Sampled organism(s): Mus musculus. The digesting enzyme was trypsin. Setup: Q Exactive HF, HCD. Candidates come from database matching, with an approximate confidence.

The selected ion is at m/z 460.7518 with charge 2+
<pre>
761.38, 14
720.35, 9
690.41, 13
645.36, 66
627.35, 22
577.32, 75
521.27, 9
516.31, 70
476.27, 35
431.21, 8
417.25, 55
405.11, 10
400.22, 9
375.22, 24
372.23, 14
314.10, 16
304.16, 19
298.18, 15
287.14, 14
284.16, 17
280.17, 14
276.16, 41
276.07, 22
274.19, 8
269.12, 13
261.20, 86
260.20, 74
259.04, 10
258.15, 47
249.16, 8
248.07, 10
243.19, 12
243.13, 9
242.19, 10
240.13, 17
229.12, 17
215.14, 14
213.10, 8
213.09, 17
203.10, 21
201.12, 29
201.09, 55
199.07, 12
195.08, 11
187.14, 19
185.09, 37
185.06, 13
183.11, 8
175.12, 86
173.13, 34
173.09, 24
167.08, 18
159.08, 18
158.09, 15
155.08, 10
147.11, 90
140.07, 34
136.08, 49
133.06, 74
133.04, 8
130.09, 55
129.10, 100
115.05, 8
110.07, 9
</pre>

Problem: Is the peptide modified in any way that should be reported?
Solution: None.

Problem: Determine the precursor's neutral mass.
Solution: Subtract 1.00728 from the m/z and multiply the result by 2: 919.489 Da.

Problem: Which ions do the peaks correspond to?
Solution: 147.11 -> y1 +K | 276.16 -> y2 +E | 375.22 -> y3 +V | 476.27 -> y4 +T | 577.32 -> y5 +T | 690.41 -> y6 +I | 129.10 -> y1-H2O | 130.09 -> y1-NH3 | 258.15 -> y2-H2O | 213.09 -> b2-H2O | 203.10 -> a2 | 431.21 -> internal TTVE

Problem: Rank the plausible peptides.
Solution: ETITTVEK (very high, 99%)

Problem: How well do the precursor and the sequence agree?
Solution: By calculation the m/z is 460.7504, which means an error of +3.1 ppm.

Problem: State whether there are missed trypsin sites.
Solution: Zero.

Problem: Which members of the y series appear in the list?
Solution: y1, y2, y3, y4, y5 and y6.